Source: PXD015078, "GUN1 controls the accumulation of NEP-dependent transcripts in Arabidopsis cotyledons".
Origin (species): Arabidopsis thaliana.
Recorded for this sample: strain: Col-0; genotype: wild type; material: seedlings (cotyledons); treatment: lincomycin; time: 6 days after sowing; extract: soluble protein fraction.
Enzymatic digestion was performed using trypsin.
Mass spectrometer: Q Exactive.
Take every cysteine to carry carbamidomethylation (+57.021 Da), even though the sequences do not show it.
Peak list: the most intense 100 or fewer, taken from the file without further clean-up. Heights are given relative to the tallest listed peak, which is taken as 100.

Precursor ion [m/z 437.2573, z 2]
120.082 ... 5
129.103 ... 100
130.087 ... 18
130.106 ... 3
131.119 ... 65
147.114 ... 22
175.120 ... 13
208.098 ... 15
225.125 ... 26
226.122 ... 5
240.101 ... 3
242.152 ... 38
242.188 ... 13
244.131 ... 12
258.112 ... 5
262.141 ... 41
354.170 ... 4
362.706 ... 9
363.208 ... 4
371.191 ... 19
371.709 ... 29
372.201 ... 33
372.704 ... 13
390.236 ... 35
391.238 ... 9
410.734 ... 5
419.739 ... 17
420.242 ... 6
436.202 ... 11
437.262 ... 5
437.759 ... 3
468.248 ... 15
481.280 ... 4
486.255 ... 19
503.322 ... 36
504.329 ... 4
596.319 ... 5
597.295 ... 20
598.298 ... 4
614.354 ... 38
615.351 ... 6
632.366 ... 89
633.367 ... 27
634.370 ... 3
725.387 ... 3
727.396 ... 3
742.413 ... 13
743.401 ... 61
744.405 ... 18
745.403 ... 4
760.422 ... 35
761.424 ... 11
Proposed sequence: LQELKDK
Confidence in the match: 0.99
Matched intensity: 78% | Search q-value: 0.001
What each peak is: 129.103 = y1-H2O, 130.087 = y1-NH3, 130.106 = y1-H2O isotope, 147.114 = y1, 225.125 = b2-NH3, 240.101 = int. QE-H2O, 242.152 = b2, 242.188 = int. LK, 244.131 = y2-H2O, 258.112 = int. QE, 262.141 = y2, 354.170 = b3-NH3, 371.191 = b3, 371.709 = y6-H2O^2+, 372.201 = y6-NH3^2+, 372.704 = y6-NH3^2+ isotope, 390.236 = y3, 391.238 = y3 isotope, 486.255 = int. ELKD, 503.322 = y4, 504.329 = y4 isotope, 614.354 = y5-H2O, 632.366 = y5, 633.367 = y5 isotope, 634.370 = y5 2nd isotope, 727.396 = b6, 742.413 = y6-H2O, 743.401 = y6-NH3, 744.405 = y6-NH3 isotope, 745.403 = y6-NH3 2nd isotope, 760.422 = y6, 761.424 = y6 isotope